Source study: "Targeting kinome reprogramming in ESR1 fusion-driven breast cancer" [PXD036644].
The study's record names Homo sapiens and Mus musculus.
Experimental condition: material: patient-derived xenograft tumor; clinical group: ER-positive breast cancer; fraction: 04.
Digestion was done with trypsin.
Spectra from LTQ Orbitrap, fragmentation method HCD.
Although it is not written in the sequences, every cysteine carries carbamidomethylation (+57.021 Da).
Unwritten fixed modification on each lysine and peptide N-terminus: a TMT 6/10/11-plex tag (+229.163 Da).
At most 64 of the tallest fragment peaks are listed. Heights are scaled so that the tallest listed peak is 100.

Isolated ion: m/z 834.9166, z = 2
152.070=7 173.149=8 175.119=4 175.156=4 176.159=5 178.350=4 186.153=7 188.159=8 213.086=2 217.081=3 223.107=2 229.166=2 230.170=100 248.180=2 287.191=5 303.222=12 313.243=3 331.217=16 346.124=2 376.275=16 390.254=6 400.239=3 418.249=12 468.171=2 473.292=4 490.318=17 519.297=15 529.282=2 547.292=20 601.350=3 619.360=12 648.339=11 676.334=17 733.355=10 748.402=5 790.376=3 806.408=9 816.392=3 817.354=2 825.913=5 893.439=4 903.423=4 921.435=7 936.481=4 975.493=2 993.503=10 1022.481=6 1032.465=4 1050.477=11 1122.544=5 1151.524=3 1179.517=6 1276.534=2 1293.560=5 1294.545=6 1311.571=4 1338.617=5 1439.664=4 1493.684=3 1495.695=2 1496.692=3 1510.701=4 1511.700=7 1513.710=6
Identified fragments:
| m/z | ion |
|---|---|
| 376.275 | y1 |
| 490.318 | y2 |
| 619.360 | y3 |
| 748.402 | y4 |
| 936.481 | y6 |
| 993.503 | y7 |
| 1122.544 | y8 |
| 1338.617 | y10 |
| 331.217 | b1 |
| 418.249 | b2 |
| 547.292 | b3 |
| 676.334 | b4 |
| 733.355 | b5 |
| 921.435 | b7 |
| 1050.477 | b8 |
| 1179.517 | b9 |
| 1293.560 | b10 |
| 473.292 | y2-NH3 |
| 601.350 | y3-H2O |
| 975.493 | y7-H2O |
| 400.239 | b2-H2O |
| 529.282 | b3-H2O |
| 816.392 | b6-H2O |
| 903.423 | b7-H2O |
| 1032.465 | b8-H2O |
| 1276.534 | b10-NH3 |
| 303.222 | a1 |
| 390.254 | a2 |
| 519.297 | a3 |
| 648.339 | a4 |
| 893.439 | a7 |
| 1022.481 | a8 |
| 1151.524 | a9 |
| 825.913 | p-H2O(2+) |
| 217.081 | internal-SE |
| 346.124 | internal-SEE |
| 230.170 | tag ion |
Assignment: TSEEGTSEENK 99%
Elemental formula: C62[13C]8H115N15[15N]2O29 | Mass error: -4.1 ppm | Backbone bonds with an ion: 9 of 10 | Protein: General transcription factor 3C polypeptide 3 (GTF3C3, Q9Y5Q9) | Location: 361-371 | Residues whose order the peaks leave open: T6-S7